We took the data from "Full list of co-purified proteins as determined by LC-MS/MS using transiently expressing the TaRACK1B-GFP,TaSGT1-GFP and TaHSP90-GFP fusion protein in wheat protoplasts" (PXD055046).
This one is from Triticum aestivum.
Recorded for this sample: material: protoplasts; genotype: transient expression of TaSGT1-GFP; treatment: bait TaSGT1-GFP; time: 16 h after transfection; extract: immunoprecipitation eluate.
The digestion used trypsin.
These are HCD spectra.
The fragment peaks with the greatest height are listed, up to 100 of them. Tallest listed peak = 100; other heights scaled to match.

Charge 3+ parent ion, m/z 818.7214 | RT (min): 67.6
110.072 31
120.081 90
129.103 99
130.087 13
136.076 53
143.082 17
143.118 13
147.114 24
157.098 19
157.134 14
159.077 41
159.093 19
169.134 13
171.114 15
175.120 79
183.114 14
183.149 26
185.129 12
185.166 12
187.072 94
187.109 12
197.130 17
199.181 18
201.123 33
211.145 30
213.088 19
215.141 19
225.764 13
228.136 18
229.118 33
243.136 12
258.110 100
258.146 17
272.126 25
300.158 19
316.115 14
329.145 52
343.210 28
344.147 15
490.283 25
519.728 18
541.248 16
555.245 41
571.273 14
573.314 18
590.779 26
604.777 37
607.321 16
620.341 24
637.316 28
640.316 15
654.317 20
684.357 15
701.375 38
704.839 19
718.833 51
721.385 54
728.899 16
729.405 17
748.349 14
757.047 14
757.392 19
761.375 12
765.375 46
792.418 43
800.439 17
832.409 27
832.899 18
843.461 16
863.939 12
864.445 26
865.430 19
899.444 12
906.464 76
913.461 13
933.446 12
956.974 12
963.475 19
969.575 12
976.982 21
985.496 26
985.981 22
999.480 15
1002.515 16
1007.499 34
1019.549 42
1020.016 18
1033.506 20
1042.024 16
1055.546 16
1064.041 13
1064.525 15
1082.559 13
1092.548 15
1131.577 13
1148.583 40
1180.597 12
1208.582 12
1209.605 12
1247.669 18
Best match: GVDLDALLDM[+15.9949]STDDLVQM[+15.9949]FPAR
Confidence: 99%
Alternatives: none found
Calculated mass: 2453.1454 Da
Intensity explained: 25%
Backbone bonds with an ion: 11 of 21
From protein: Uncharacterized protein (LOC123188641, W5ASA4)
Residues: 28-49
Order not fixed by the main ion series: G1-V2, L4-A6, L8-D13, D14-L15, P20-A21
Explained peaks:
129.103,a2
120.081,imm F
175.120,y1
765.375,y6
701.375,y6-CH4SO
637.316,y5
343.210,y3
864.445,y7
490.283,y4
272.126,b3
300.158,internal LDA
157.098,b2
573.314,y5-CH4SO
344.147,internal DLD
1092.548,y9
684.357,b7
748.349,y6-NH3
571.273,b6
933.446,y16-H2O(2+)